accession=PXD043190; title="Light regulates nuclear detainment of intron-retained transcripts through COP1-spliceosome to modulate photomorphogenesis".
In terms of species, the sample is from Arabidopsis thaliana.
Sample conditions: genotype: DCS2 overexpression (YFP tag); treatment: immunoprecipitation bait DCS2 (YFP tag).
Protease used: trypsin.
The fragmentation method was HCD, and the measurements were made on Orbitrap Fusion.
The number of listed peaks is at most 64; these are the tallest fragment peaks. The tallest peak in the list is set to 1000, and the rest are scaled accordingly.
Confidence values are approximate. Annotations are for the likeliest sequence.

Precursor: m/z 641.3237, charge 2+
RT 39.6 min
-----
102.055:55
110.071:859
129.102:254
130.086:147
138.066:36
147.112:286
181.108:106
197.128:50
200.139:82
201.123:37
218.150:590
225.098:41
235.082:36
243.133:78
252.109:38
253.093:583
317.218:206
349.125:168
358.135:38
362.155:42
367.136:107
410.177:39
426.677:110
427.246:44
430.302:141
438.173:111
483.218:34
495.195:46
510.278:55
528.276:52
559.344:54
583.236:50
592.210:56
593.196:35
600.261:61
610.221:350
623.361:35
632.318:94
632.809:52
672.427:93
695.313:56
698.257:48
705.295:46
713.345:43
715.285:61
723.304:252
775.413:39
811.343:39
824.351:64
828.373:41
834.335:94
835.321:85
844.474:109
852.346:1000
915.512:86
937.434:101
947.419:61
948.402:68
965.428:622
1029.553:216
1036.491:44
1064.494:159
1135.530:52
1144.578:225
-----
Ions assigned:
ion	m/z
y1 +K	147.112
y2 +A	218.150
y3 +V	317.218
y4 +L	430.302
y5 +E	559.344
y6 +L	672.427
y8 +GD	844.474
y9 +A	915.512
y10 +N	1029.553
y11 +D	1144.578
b2 +HD	253.093
b3 +N	367.136
b4 +A	438.173
b5 +G	495.195
b6 +D	610.221
b7 +L	723.304
b7^2	362.155
b8 +E	852.346
b8^2	426.677
b9 +L	965.428
b9^2	483.218
b10 +V	1064.494
b11 +A	1135.530
y1-H2O	129.102
y1-NH3	130.086
y2-H2O	200.139
y2-NH3	201.123
b2-H2O	235.082
b3-H2O	349.125
b6-H2O	592.210
b6-NH3	593.196
b7-H2O	705.295
b8-H2O	834.335
b8-NH3	835.321
b9-H2O	947.419
b9-NH3	948.402
a2	225.098
a4	410.177
a7	695.313
a8	824.351
a9	937.434
prec-H2O^2	632.318
prec-NH3^2	632.809
int LE	243.133
int DNAG	358.135
immonium E	102.055
immonium H	110.071
First choice: HDNAGDLELVAK, almost certain, 99%
Mods: none | Theoretical neutral mass: 1280.6361 Da | Mass error: -2.5 ppm | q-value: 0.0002 | Measured neutral mass: 1280.633 Da